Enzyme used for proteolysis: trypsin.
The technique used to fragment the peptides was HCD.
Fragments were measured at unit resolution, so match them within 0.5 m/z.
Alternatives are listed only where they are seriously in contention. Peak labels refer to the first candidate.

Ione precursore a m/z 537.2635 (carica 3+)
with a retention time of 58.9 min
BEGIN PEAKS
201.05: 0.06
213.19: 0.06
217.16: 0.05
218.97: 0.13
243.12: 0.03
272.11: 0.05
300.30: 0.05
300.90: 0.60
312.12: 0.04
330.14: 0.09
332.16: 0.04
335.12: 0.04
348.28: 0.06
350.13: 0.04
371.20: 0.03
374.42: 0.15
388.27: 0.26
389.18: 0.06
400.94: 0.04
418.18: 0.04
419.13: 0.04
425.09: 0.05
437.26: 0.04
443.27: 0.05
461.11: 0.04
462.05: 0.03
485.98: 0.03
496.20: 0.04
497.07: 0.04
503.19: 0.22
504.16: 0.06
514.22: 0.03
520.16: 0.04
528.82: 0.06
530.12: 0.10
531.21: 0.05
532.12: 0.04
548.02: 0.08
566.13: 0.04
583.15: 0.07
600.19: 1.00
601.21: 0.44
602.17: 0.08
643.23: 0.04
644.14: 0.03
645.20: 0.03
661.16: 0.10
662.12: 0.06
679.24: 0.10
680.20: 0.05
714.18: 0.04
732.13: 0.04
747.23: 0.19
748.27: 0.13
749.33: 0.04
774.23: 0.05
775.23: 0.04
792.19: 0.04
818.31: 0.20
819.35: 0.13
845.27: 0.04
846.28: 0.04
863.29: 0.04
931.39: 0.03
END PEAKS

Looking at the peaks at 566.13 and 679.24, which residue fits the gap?
For a gap of 113.11, the match is leucine or isoleucine (L/I), with residue mass 113.08.

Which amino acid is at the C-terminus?
It is arginine (R).

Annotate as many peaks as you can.
503.19 [y4], 600.19 [y5], 300.90 [y5²⁺], 747.23 [y6], 374.42 [y6²⁺], 818.31 [y7], 931.39 [y8], 218.97 [b2], 350.13 [b3], 566.13 [b5], 679.24 [b6], 792.19 [b7], 863.29 [b8], 583.15 [y5-NH3], 774.23 [b7-H2O], 845.27 [b8-H2O], 661.16 [b6-H2O or b12²⁺], 504.16 [y4+i], 601.21 [y5+i], 680.20 [b6+i], 819.35 [y7+i]

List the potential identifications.
SMMSELLAFPDVNR
Confidence: 0.99

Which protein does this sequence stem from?
Uncharacterized aromatic compound monooxygenase YhjG (yhjG, O07561), residues 358 to 371.

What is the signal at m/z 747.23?
m/z 747.23 is y6: the last 6 residues (FPDVNR), charge 1+.

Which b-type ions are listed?
b2, b3, b5, b6, b7 and b8.